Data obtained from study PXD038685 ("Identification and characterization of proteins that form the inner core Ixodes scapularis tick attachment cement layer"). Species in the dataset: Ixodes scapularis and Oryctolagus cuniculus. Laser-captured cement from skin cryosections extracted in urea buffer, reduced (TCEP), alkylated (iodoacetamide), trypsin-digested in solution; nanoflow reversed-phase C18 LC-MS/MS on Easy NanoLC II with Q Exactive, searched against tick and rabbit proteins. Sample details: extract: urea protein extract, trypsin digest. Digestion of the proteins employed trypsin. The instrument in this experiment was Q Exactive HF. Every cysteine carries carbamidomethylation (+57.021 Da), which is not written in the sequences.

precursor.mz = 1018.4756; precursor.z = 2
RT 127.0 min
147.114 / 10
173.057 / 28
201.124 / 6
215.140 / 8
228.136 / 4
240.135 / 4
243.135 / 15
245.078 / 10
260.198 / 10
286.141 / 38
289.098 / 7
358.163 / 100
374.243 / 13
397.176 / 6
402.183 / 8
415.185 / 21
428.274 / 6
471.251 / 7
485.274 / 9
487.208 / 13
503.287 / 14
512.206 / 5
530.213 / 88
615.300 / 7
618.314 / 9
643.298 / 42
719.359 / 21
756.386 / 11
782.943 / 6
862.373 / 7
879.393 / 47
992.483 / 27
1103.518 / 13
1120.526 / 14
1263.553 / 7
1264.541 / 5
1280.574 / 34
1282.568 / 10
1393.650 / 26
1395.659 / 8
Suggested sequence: (carb)-ELEDILCQLCTDENIK
Est. probability: 0.90
Precursor error: +6.3 ppm | Share of listed intensity explained: 90% | Bond coverage: 14 of 15 | Taxon: Ixodes scapularis | Residues the ladder does not order: C7-Q8
Annotation:
ion	m/z
y1	147.114
b1	173.057
internal LE-CO	215.140
internal NI	228.136
internal LE	243.135
internal ED	245.078
y2	260.198
b2	286.141
internal CQ	289.098
internal LED	358.163
y3	374.243
b3-H2O	397.176
internal LCQ	402.183
b3	415.185
internal LEDI	471.251
y4-H2O	485.274
y4	503.287
b4-H2O	512.206
b4	530.213
a5	615.300
y5	618.314
b5	643.298
y6	719.359
b6	756.386
y7-NH3	862.373
y7	879.393
y8	992.483
y9-NH3	1103.518
y10-NH3	1263.553
y10	1280.574
y11	1393.650